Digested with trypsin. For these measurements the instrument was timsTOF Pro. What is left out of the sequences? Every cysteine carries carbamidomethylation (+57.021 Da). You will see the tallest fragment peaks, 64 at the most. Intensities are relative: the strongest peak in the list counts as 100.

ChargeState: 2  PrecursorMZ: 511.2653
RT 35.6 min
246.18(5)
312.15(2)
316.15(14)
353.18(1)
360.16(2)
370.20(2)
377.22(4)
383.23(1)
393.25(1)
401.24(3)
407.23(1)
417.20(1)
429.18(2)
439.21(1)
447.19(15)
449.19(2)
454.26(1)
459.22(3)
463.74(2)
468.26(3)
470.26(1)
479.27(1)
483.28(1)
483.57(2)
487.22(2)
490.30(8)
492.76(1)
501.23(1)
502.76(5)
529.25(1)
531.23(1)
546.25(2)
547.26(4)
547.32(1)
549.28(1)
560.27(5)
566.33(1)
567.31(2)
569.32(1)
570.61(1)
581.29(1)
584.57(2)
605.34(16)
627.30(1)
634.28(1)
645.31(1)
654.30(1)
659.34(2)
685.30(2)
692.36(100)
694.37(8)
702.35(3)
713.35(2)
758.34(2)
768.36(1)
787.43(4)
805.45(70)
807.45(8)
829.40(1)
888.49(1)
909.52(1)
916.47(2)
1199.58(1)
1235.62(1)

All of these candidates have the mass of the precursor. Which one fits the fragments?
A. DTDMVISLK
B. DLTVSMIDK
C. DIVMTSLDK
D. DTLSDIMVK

Answer: D, DTLSDIMVK.

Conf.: 99%
Explained peaks: 312.15: b3-H2O, 316.15: int(LSD), 360.16: int(DIM), 377.22: y3, 417.20: b4, 447.19: int(SDIM), 459.22: int(DIMV), 490.30: y4, 502.76: prec-NH3(2+), 605.34: y5, 627.30: b6-H2O, 645.31: b6, 692.36: y6, 758.34: b7-H2O, 787.43: y7-H2O, 805.45: y7, 888.49: y8-H2O